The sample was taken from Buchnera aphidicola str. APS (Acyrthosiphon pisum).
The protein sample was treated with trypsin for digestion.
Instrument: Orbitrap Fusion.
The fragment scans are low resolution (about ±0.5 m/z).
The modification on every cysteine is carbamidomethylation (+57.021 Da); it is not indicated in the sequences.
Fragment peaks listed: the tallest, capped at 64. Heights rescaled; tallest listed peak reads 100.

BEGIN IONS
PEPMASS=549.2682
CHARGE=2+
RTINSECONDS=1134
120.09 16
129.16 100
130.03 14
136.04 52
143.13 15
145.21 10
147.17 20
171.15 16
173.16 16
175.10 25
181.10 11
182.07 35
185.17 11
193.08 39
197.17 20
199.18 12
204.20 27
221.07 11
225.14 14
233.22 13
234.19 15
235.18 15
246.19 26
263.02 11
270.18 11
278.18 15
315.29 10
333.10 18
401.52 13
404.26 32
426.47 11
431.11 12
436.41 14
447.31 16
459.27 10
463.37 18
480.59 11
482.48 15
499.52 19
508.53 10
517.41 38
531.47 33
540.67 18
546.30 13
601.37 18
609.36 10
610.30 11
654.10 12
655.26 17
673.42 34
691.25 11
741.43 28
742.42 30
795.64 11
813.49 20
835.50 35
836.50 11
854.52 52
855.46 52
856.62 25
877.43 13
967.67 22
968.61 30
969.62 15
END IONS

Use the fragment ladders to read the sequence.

Precursor at m/z 549.2682 and 2+, hence neutral mass 1096.522 Da.

y ions read from the C-terminal end; the starting point is water plus a proton (19.018):
y1 147.17: +128.15 = K/Q
y2 204.20: +57.03 = G
y3 333.10: +128.90 = E
y4 404.26: +71.16 = A
y5 517.41: +113.15 = L/I
y(n) 673.42: +156.01 = maybe R, or G + V; order not shown
y(n) 877.43: +204.01 = maybe F + G, or G + M(+15.99); order not shown
Last y -> MH+ (whole peptide): 220.10 = maybe G + Y; order not shown

b-ion series, N-terminus onward, starting at 1.007 (a proton):
b2 221.07: +220.06 = maybe G + Y; order not shown
b3 278.18: +57.11 = G

From b 278.18, y 673.42 and the neutral mass: 146.94 = maybe F, or M(+15.99)

Putting the steps together: <220.06>G<146.94><156.01>LAEG(K/Q). This is not a full sequence. L stands for leucine or isoleucine, which have the same mass.

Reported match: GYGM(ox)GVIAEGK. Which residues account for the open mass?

The gap of 220.06 is GY, calculated 220.085.
The gap of 146.94 is M(ox), calculated 147.035.
The gap of 156.01 is GV, calculated 156.090.
The whole peptide comes to 1096.522 Da, against 1096.522 measured.

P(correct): 0.99
Fragment annotation: y1-H2O (129.16) | immonium Y (136.04) | y1 (147.17) | a2 (193.08) | y2 (204.20) | b2 (221.07) | b3 (278.18) | y3 (333.10) | y4 (404.26) | y5 (517.41) | y7 (673.42) | y9 (877.43)